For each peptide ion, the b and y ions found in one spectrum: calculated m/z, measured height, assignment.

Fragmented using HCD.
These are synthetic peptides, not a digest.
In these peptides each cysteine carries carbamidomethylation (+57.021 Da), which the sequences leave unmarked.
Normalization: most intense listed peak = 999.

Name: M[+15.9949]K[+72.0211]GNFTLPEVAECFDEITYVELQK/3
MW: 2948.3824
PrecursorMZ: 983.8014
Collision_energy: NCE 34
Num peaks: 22
147.113 290 y1
275.171 349 y2
348.159 282 b2
388.255 637 y3
405.180 131 b3
517.298 999 y4
519.223 200 b4
603.297 101 b10 2+
616.366 552 y5
666.292 339 b5
703.337 111 b12 2+
767.339 282 b6
779.430 574 y6
880.423 590 b7
880.477 768 y7
993.562 399 y8
1106.519 230 b9
1122.604 245 y9
1205.587 132 b10
1217.053 355 b20 2+
1237.631 408 y10
1384.699 369 y11

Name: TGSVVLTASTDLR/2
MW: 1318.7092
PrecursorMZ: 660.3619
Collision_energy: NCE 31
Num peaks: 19
159.076 119 b2
175.119 923 y1
246.108 492 b3
288.203 430 y2
345.177 231 b4
382.201 113 y7 2+
403.230 151 y3
444.245 254 b5
488.277 26 y9 2+
504.278 38 y4
557.329 96 b6
591.310 225 y5
662.347 273 y6
763.394 703 y7
816.446 49 b9
876.479 999 y8
975.547 740 y9
1074.615 45 y10
1218.669 29 y12

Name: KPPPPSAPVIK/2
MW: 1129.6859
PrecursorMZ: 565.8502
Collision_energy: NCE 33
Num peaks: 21
147.113 188 y1
226.155 256 b2
260.197 113 y2
323.208 33 b3
356.224 85 y7 2+
386.721 45 b8 2+
404.750 443 y8 2+
453.276 553 y9 2+
456.318 115 y4
492.797 7 b10 2+
501.803 726 y10 2+
527.355 22 y5
604.345 7 b6
614.387 31 y6
675.382 70 b7
711.440 268 y7
808.493 649 y8
871.504 155 b9
905.545 999 y9
984.588 53 b10
1002.598 109 y10

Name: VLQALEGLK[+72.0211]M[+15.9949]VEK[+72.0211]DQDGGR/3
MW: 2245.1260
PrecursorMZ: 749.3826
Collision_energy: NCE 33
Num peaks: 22
175.119 311 y1
213.160 283 b2
232.140 79 y2
289.162 541 y3
341.218 321 b3
404.189 253 y4
412.255 256 b4
512.805 43 b9 2+
525.340 105 b5
532.247 459 y5
611.772 32 y10 2+
647.274 786 y6
654.382 83 b6
711.404 144 b7
711.830 80 y11 2+
847.390 924 y7
976.433 999 y8
1024.604 70 b9
1075.501 720 y9
1171.639 55 b10
1222.537 342 y10
1422.653 105 y11

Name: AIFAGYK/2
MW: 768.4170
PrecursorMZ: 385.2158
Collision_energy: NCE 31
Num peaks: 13
147.113 94 y1
185.128 252 b2
293.155 41 y5 2+
310.176 85 y2
332.197 32 b3
349.697 8 y6 2+
367.198 214 y3
403.234 2 b4
438.235 263 y4
460.255 1 b5
585.303 999 y5
623.319 1 b6
698.387 43 y6

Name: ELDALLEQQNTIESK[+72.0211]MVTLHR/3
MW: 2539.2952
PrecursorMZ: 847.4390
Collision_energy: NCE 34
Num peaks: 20
175.119 921 y1
243.134 320 b2
312.178 234 y2
358.161 260 b3
425.262 165 y3
429.198 397 b4
526.310 625 y4
542.282 147 b5
625.378 297 y5
756.419 386 y6
943.475 116 y15 2+
956.535 259 y7
1000.018 152 y16 2+
1043.567 756 y8
1056.560 121 y17 2+
1154.569 135 b10
1172.609 999 y9
1285.693 539 y10
1386.741 326 y11
1500.784 309 y12

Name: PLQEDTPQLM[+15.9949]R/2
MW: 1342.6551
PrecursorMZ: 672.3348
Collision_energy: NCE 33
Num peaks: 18
175.119 527 y1
211.144 807 b2
322.154 145 y2
330.679 231 y5 2+
339.203 640 b3
381.202 29 y6 2+
435.238 128 y3
468.245 181 b4
563.297 51 y4
567.266 33 y9 2+
583.272 219 b5
660.350 999 y5
684.320 82 b6
761.397 614 y6
876.424 549 y7
1005.467 934 y8
1133.526 851 y9
1246.610 235 y10

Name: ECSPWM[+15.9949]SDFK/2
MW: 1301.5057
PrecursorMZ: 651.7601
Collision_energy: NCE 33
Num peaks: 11
147.113 398 y1
294.181 883 y2
409.208 120 y3
415.181 21 y6 2+
463.707 623 y7 2+
496.240 484 y4
507.223 73 y8 2+
643.276 478 y5
829.355 471 y6
926.408 999 y7
1013.440 515 y8

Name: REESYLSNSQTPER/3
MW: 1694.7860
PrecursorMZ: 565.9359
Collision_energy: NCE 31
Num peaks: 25
175.119 999 y1
201.111 267 y3 2+
251.635 30 y4 2+
286.151 68 b2
304.162 195 y2
315.664 23 y5 2+
333.148 112 b5 2+
389.690 76 b6 2+
401.214 554 y3
415.194 160 b3
433.206 88 b7 2+
459.717 14 y8 2+
502.262 659 y4
630.321 255 y5
648.297 40 b11 2+
665.289 939 b5
717.353 251 y6
778.373 406 b6
831.396 279 y7
865.405 181 b7
918.428 243 y8
979.448 70 b8
1031.512 55 y9
1066.480 8 b9
1194.539 43 b10

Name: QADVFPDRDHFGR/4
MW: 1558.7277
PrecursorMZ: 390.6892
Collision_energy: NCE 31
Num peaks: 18
175.119 264 y1
200.103 36 b2
232.140 65 y2
258.638 24 y4 2+
263.137 67 y6 3+
315.130 40 b3
333.830 222 y8 3+
379.209 139 y3
382.853 224 y9 3+
394.202 89 y6 2+
414.198 26 b4
451.715 72 y7 2+
500.241 999 y8 2+
516.268 100 y4
573.776 277 y9 2+
623.310 92 y10 2+
680.823 28 y11 2+
693.315 7 b12 2+

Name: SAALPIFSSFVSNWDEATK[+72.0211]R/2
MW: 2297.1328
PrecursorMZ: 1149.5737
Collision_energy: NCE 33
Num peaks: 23
159.076 428 b2
175.119 177 y1
230.114 999 b3
343.198 80 b4
375.235 71 y2
440.250 123 b5
476.283 82 y3
547.320 138 y4
553.334 47 b6
676.362 405 y5
700.403 24 b7
791.389 122 y6
977.469 159 y7
978.479 57 y16 2+
1091.512 169 y8
1178.544 669 y9
1277.612 445 y10
1424.680 318 y11
1511.713 356 y12
1598.745 516 y13
1745.813 343 y14
1858.897 57 y15
1955.950 439 y16

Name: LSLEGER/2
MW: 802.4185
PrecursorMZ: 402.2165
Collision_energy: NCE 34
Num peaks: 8
175.119 449 y1
201.123 335 b2
304.162 18 y2
314.207 9 b3
361.183 541 y3
490.226 499 y4
603.310 670 y5
690.342 999 y6

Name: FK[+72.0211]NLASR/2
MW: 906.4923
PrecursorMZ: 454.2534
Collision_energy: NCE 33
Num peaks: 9
175.119 167 y1
262.151 63 y2
333.188 198 y3
348.192 130 b2
380.719 25 y6 2+
446.272 174 y4
462.235 60 b3
560.315 999 y5
760.431 314 y6

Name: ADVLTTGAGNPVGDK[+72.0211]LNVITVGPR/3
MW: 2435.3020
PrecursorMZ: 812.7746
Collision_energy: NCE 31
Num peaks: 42
165.100 2 y3 2+
175.119 650 y1
187.071 142 b2
272.172 259 y2
286.140 938 b3
321.700 10 y6 2+
329.193 999 y3
371.235 187 y7 2+
399.224 236 b4
428.256 283 y8 2+
428.262 283 y4
500.271 224 b5
529.309 705 y5
584.856 21 y10 2+
642.393 745 y6
658.341 60 b7
670.880 5 y12 2+
729.378 99 b8
741.462 514 y7
768.941 292 y14 2+
786.399 137 b9
825.962 18 y15 2+
848.431 5 b17 2+
854.473 78 y16 2+
855.505 877 y8
900.442 171 b10
918.502 48 y18 2+
968.589 582 y9
969.026 30 y19 2+
997.495 22 b11
1019.550 116 y20 2+
1076.092 19 y21 2+
1096.563 55 b12
1153.585 9 b13
1168.705 77 y10
1268.612 12 b14
1283.732 137 y11
1340.753 436 y12
1439.822 57 y13
1468.728 2 b15
1536.874 96 y14
1707.939 40 y16